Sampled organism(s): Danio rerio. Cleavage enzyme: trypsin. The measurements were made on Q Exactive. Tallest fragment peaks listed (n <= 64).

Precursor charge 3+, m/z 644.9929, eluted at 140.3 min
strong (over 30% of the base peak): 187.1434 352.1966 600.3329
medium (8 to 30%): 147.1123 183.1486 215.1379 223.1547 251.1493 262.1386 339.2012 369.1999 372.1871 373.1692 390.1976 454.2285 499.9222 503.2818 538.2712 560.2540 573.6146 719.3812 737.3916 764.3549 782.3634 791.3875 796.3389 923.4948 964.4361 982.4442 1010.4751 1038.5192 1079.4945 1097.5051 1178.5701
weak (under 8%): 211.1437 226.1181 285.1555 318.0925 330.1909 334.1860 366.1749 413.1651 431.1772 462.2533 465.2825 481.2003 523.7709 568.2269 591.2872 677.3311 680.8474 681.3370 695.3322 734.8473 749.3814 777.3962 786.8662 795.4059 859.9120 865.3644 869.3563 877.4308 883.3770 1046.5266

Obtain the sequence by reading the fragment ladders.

The precursor ion at m/z 644.9929 carries charge 3+, so its neutral mass is 1931.957 Da.

y series, read from the C-terminus, beginning at water plus a proton (19.018):
y1 147.1123: +128.0945 = K
y2 262.1386: +115.0263 = D
y3 390.1976: +128.0590 = Q
y4 503.2818: +113.0842 = L/I
y5 600.3329: +97.0511 = P
y6 737.3916: +137.0587 = H
y8 923.4948: +186.1032 = possibly S + V (order not shown)
y9 1038.5192: +115.0244 = D
From the last y ion up to MH+: 894.44 = residues left unassigned

Reading from the N-terminal end, the b series starts at a proton (1.007):
b2 215.1379: +214.1306 = possibly L/I + T (order not shown)
b3 352.1966: +137.0587 = H
b4 465.2825: +113.0859 = L/I
b6 695.3322: +230.0497 = possibly D + D
b7 782.3634: +87.0312 = S
b9 1010.4751: +228.1117 = possibly D + L/I, or E + V, or M + P (order not shown)
b10 1097.5051: +87.0300 = S

The complement of y 1038.5192 lies 113.09 from b 782.3634: L/I
The complement of y 737.3916 lies 99.07 from b 1097.5051: V

Together the steps give {214.1306}HL{230.0497}SLDSVHPLQDK, with each open stretch written as its mass. L = Leu or Ile.

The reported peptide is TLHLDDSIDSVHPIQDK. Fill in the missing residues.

214.1306 Da is TL, whose residues add up to 214.132.
230.0497 Da is DD, whose residues add up to 230.054.
Peptide mass: 1931.959 Da (calculated).

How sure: 99%
Annotated peaks:
mz,ion
600.3329,y5
352.1966,b3
187.1434,a2
573.6146,y15+++
251.1493,int(LH)
737.3916,y6
1038.5192,y9
369.1999,y6++
223.1547,int(LH-CO)
782.3634,b7
373.1692,y3-NH3
147.1123,y1
719.3812,y6-H2O
390.1976,y3
262.1386,y2
923.4948,y8
454.2285,int(PIQD)
339.2012,int(PIQ)
372.1871,y3-H2O
1079.4945,b10-H2O
503.2818,y4
1097.5051,b10
183.1486,int(PI-CO)
215.1379,b2
791.3875,y14++
1010.4751,b9
764.3549,b7-H2O
1178.5701,b11-H2O
734.8473,y13++
334.1860,b3-H2O
481.2003,int(HLDD)
695.3322,b6
211.1437,int(PI)
318.0925,int(DDS)
431.1772,int(LDDS)
465.2825,b4
366.1749,int(HLD)
859.9120,y15++
677.3311,y12++
877.4308,b8-H2O
462.2533,y8++